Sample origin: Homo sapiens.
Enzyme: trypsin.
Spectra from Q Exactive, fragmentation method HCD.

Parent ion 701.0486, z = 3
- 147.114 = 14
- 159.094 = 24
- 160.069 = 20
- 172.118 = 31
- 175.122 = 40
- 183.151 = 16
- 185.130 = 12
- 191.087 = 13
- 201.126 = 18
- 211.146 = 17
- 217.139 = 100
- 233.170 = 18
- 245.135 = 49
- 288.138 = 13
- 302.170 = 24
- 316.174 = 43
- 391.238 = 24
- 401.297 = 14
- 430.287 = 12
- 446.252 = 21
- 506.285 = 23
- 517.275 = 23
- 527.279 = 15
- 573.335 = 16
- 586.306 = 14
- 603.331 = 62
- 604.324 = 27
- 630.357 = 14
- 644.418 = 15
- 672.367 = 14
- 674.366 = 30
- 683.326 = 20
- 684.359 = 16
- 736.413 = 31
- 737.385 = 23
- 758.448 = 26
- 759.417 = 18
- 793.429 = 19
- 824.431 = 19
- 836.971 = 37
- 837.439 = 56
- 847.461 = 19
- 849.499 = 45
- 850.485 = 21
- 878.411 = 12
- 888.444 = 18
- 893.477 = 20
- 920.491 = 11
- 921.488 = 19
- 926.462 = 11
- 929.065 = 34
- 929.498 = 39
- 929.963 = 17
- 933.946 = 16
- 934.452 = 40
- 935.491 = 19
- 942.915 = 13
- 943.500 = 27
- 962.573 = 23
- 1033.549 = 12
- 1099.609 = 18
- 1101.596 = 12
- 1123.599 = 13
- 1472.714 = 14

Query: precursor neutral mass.
With 1.00728 as the proton mass, (m/z − 1.00728) × 3 = 2100.124 Da.

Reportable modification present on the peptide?
No, nothing to report.

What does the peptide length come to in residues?
Number of residues: 18.

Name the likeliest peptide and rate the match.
{"MLALSLEDEHLLYGDIIR": 0.99}

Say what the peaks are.
y1 175.122, y3 401.297, y5 573.335, y6 736.413, y7 849.499, y8 962.573, y9 1099.609, y11²⁺ 672.367, y12 1472.714, y13²⁺ 793.429, y15²⁺ 893.477, b2 245.135, b3 316.174, y16-NH3²⁺ 920.491, b12-H2O²⁺ 674.366, a2 217.139

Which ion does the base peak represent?
The signal at m/z 217.139 is annotated a2: the first 2 residues (ML), charge 1+, minus CO.